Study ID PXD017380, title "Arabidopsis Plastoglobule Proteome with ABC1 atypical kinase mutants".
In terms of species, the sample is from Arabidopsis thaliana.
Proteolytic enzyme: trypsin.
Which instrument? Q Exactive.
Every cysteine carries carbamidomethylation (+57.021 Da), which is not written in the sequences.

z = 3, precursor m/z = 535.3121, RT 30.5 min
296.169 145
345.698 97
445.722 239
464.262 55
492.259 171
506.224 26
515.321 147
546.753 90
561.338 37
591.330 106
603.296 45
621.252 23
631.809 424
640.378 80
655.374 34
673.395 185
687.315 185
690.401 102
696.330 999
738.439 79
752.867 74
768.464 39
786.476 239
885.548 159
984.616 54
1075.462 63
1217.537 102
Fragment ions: 515.321 [y_5]; 673.395 [y_7]; 786.476 [y_8]; 885.548 [y_9]; 984.616 [y_10]; 561.338 [y_11^2+]; 640.378 [y_13^2+]; 738.439 [y_15^2+]; 768.464 [y_8-H2O]; 492.259 [internal-PVSAH]; 591.330 [internal-PVSAHV]
Top candidate: GAPVSAHVVIGTPGTLK
Confidence: 99%
Formula: C72H122N20O21
Precursor mass error: +3.2 ppm
Matched intensity: 32%
Backbone bonds with an ion: 8 of 16